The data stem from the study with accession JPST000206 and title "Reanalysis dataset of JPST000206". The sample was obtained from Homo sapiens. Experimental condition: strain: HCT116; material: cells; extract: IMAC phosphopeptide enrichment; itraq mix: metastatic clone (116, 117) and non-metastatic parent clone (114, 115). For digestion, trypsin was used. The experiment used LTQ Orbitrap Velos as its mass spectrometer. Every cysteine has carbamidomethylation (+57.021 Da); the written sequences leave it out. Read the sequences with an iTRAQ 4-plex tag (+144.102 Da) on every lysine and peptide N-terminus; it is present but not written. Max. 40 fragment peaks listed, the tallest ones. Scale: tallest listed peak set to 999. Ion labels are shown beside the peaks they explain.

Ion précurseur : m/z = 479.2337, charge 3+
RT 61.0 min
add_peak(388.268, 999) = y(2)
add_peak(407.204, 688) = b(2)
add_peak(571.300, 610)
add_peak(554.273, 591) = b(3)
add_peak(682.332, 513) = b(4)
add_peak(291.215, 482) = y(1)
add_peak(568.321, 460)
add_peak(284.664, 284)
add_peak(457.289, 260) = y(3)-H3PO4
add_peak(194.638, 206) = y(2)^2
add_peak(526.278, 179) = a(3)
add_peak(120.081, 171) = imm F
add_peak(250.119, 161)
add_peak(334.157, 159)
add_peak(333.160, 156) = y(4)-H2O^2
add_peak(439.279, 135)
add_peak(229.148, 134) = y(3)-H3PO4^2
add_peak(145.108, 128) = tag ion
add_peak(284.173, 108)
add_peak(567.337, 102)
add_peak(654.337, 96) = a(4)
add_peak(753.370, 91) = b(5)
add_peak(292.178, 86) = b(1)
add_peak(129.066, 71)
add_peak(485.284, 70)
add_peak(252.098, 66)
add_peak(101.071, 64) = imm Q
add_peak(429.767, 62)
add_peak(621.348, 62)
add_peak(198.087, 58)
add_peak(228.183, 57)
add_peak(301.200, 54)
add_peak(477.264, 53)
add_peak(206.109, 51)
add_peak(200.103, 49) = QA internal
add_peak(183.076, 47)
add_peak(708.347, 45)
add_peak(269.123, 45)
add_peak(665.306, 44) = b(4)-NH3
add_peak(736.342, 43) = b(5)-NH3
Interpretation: FDFQAQS[Phospho]PK
Assignment confidence: 99%
Modified residues: phosphorylation on S7
Error: +0.3 ppm
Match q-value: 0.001
Precursor neutral mass: 1434.679 Da